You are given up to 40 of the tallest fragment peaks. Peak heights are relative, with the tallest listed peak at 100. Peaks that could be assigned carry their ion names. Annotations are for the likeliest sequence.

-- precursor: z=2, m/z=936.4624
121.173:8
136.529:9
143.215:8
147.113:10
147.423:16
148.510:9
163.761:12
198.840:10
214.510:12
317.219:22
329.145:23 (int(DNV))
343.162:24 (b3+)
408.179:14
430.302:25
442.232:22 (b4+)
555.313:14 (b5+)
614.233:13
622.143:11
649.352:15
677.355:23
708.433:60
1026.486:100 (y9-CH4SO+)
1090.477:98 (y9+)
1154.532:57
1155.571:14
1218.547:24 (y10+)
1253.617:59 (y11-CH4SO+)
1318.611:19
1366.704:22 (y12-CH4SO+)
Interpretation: LDNVLVQPDEVQEAM(+15.99)R (90%)
Modifications: oxidation on M15
Chemical formula: C78H130N22O29S
Error: +0.4 ppm
Backbone bonds with an ion: 5 of 15
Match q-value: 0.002
From protein: Uncharacterized protein F09G8.5 isoform X1 (LOC113500362, A0A7E5W8G7)
Position in protein: 120-135
Protein's organism: Trichoplusia ni
Order taken from the database: L1-N3, P8-R16

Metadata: The study's record names Spodoptera frugiperda and Trichoplusia ni. Sample details: strain: High Five; material: cells; extract: tryptic peptides, high pH reversed-phase prefractionated; method: MaxQuant Andromeda peak list, HCD FTMS. Digest: trypsin. The software merged each recognised isotope cluster into one peak at charge 1.